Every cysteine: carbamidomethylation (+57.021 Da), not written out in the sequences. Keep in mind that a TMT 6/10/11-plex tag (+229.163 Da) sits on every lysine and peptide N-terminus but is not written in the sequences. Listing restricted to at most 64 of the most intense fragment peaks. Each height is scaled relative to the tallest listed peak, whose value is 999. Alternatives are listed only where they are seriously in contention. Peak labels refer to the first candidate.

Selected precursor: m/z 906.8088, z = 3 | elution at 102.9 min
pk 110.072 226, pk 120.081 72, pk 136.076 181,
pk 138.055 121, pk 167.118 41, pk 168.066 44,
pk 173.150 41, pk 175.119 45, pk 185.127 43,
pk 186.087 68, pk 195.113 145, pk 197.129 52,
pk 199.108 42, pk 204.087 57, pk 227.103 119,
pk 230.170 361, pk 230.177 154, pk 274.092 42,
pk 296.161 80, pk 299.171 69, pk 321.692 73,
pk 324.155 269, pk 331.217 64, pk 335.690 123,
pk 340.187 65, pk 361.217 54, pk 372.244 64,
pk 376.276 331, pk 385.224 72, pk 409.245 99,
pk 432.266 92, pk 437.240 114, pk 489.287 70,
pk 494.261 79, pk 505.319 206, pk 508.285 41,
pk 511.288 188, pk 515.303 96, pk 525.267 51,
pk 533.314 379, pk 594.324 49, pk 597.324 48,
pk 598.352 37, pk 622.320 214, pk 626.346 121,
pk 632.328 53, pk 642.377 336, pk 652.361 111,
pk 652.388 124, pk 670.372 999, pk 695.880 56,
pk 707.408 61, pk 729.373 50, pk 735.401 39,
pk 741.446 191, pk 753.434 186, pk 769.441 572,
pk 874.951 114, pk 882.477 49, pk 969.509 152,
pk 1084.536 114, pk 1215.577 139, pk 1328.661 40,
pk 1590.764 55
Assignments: 110.072: H immonium, 120.081: F immonium, 167.118: int(PP-CO), 186.087: int(GQ), 195.113: int(PP), 197.129: int(VP), 199.108: int(PE-CO), 227.103: int(PE), 230.170: tag ion, 299.171: int(LGQ), 324.155: int(PPE), 331.217: b1, 335.690: b4 2+, 340.187: int(PEL), 376.276: y1, 385.224: b5 2+, 432.266: b2, 437.240: int(PPEL), 494.261: int(PPELG), 505.319: y2, 515.303: b3-H2O, 525.267: int(PELGQ), 533.314: b3, 622.320: int(PPELGQ), 642.377: a4, 652.361: b4-H2O, 652.388: y3, 670.372: b4, 695.880: b11 2+, 729.373: y17 3+, 741.446: a5, 753.434: y4, 769.441: b5, 882.477: y5, 969.509: y6, 1084.536: y7, 1215.577: y8, 1328.661: y9
Interpretation: TTTHVPPELGQIMDSETFEK, probability 99%
PTMs: only the fixed ones
Molecular formula: C114[13C]8H194N26[15N]2O39S
From protein: CAAX prenyl protease 1 homolog (ZMPSTE24, O75844)
Protein positions: 47-66
Neutral mass: 2717.405 Da
Residues whose order the peaks leave open: P6-Q11

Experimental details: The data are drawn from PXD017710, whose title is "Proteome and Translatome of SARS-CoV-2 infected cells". Sample species: Homo sapiens. Recorded for this sample: run type: fraction series; material: cells; fraction: 3. Digestion of the proteins employed trypsin. The spectra come from Q Exactive HF, and fragmentation was by HCD.